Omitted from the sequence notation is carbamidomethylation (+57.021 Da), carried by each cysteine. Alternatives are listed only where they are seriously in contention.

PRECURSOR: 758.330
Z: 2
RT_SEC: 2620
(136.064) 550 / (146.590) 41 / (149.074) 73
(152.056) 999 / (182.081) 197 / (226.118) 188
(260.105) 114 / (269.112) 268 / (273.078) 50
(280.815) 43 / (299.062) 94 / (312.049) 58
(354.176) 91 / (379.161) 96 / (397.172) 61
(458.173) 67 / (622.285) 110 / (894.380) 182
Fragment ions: 182.081 y1 +Y | 269.112 y2 +S | 397.172 y3 +Q | 622.285 y5 +PQ | 260.105 b2 +MQ | 894.380 b7 | 379.161 y3-H2O | 458.173 b4-H3PO4 | 354.176 int. PQQ
Ranked matches: {"MQES[Phospho]PKLPQQSY": "99%"}
Matched intensity: 36%
Bonds covered: 5 of 11
Observed mass: 1514.645 Da

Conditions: This sample is of Homo sapiens origin. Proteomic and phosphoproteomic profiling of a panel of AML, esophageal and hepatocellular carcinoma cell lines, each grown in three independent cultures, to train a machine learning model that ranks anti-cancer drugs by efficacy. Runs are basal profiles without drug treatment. Recorded for this sample: material: cancer cell line. Digestion was done with trypsin. Which instrument? Q Exactive Plus.